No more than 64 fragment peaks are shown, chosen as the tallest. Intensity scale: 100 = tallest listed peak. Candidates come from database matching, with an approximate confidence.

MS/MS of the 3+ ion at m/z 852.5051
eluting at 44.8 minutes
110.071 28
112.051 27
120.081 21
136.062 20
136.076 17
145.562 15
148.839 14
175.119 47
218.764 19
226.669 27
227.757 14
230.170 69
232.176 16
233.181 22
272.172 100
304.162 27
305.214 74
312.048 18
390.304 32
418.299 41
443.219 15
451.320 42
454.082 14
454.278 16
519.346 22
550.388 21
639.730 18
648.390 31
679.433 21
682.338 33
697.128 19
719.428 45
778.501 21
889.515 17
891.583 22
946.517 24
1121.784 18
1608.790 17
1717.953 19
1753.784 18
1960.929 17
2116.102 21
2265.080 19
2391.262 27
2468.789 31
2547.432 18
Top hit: (+304.21)-ITEAPASEK(+304.21)EIVEVK(+304.21) (confidence 99%)
Monoisotopic mass: 2554.5040 Da; Mass error: -4.1 ppm; Bond coverage: 9 of 14; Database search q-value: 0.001; Source protein: High mobility group nucleosome-binding domain-containing protein 5 (HMGN5, P82970); Species: Homo sapiens
Annotated peaks:
110.071 28 none
112.051 27 none
120.081 21 none
136.062 20 none
136.076 17 none
145.562 15 none
148.839 14 none
175.119 47 none
218.764 19 none
226.669 27 none
227.757 14 none
230.170 69 none
232.176 16 none
233.181 22 none
272.172 100 none
304.162 27 none
305.214 74 intact tag
312.048 18 none
390.304 32 a1
418.299 41 b1
443.219 15 none
451.320 42 y1
454.082 14 none
454.278 16 none
519.346 22 b2
550.388 21 y2
639.730 18 none
648.390 31 b3
679.433 21 y3
682.338 33 none
697.128 19 none
719.428 45 b4
778.501 21 y4
889.515 17 b11 2+
891.583 22 y5
946.517 24 PASEK(+304.21)E internal
1121.784 18 none
1608.790 17 none
1717.953 19 none
1753.784 18 none
1960.929 17 none
2116.102 21 none
2265.080 19 none
2391.262 27 none
2468.789 31 none
2547.432 18 none

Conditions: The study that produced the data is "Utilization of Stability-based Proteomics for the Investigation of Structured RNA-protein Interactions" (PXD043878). Sample species: Homo sapiens. The peptides come from proteins digested with trypsin. How were the spectra acquired? On Orbitrap Exploris 480, using HCD.